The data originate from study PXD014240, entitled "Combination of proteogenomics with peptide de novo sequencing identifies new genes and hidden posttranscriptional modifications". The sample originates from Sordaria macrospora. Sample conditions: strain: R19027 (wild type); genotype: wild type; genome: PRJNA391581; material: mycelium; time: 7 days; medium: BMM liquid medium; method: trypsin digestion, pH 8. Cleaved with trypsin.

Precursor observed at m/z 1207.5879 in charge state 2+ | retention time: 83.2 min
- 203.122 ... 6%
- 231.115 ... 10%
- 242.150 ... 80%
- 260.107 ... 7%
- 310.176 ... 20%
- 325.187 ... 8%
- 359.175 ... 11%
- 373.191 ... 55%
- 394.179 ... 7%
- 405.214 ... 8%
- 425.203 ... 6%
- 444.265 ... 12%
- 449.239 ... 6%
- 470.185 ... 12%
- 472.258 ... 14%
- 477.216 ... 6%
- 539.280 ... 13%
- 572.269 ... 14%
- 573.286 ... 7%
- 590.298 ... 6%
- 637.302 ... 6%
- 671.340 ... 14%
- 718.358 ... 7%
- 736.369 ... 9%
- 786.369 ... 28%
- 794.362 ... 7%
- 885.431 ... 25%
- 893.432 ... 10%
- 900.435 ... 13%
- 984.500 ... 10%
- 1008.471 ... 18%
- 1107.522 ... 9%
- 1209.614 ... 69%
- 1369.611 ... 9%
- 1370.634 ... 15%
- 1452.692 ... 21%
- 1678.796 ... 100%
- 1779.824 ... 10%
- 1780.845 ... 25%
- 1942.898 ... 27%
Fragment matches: 310.176 (y2+ +YK), 425.203 (y3+ +D), 572.269 (y4+ +F), 671.340 (y5+ +V), 786.369 (y6+ +D), 885.431 (y7+ +V), 984.500 (y8+ +V), 1209.614 (y10+ +PQ), 1452.692 (y13+ +GGE), 1678.796 (y15+ +PE), 1942.898 (y17+ +YT), 242.150 (b2+ +LQ), 373.191 (b3+ +M), 472.258 (b4+ +V), 736.369 (b6+ +YT), 718.358 (b6-H2O+), 444.265 (a4+), 203.122 (internal-MV-CO), 231.115 (internal-MV), 260.107 (internal-QM), 325.187 (internal-PQV), 359.175 (internal-QMV), 394.179 (internal-MVY), 470.185 (internal-PEGGE), 539.280 (internal-PQVVD)
Putative peptide: LQMVYTPEGGEPQVVDVFDYK (confidence 99%)
PTMs: none | Formula: C110H164N24O35S | Theoretical neutral mass: 2413.1512 Da | Bonds covered: 13 of 20 | Protein match: Isocitrate dehydrogenase [NADP] (SMACR_06282, A0A8S8ZWI8) | Taxon: Sordaria macrospora | Observed mass: 2413.161 Da | Residues the ladder does not order: L1-Q2, Y5-T6, P7-E8, G9-E11, P12-Q13, Y20-K21